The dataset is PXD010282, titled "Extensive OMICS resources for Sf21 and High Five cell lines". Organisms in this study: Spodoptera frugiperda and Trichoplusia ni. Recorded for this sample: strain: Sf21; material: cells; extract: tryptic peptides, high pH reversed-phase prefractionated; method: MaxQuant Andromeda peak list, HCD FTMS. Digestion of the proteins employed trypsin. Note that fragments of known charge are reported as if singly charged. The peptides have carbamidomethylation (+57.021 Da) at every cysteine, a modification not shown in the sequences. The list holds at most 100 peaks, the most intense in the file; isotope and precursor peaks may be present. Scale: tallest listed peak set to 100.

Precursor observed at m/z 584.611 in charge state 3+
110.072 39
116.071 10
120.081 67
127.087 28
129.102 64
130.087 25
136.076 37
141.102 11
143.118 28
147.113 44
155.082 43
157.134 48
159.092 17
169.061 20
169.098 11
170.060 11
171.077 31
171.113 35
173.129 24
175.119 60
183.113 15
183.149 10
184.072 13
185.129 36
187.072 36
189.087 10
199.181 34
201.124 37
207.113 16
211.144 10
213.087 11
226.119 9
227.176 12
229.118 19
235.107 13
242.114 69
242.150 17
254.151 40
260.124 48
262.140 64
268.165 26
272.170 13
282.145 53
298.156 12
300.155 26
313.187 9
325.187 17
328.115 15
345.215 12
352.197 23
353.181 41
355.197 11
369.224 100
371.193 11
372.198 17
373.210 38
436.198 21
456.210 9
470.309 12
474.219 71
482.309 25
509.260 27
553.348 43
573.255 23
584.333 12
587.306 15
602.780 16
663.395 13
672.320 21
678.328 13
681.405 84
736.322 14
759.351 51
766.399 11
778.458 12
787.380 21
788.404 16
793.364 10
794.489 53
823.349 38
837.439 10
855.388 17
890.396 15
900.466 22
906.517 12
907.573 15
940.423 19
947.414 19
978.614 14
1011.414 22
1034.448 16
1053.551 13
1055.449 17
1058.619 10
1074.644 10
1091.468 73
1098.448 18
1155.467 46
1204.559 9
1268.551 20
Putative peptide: EGIAILGSGMSYHNM(ox)R
Estimated confidence: firm, 99%
Calculated monoisotopic mass: 1750.8131 Da; Explained intensity: 30%; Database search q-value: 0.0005; Protein match: Uncharacterized protein LOC118278497 (LOC118278497, A0A9R0DI24); Observed mass: 1750.811 Da
Interpreted peaks: 1091.468: y10-CH4SO | 175.119: y1 | 282.145: b3-H2O | 759.351: y6-CH4SO | 1155.467: y10 | 353.181: b4-H2O | 110.072: immonium H | 823.349: y6 | 136.076: immonium Y | 187.072: b2 | 509.260: y4-CH4SO | 300.155: b3 | 573.255: y4 | 1011.414: y8 | 436.198: y3 | 672.320: y5-CH4SO | 1268.551: y11 | 169.061: b2-H2O | 947.414: y8-CH4SO | 1098.448: y9 | 242.150: internal GIA | 372.198: y3-CH4SO | 1034.448: y9-CH4SO | 890.396: y7-CH4SO | 736.322: y5 | 371.193: b4 | 1204.559: y11-CH4SO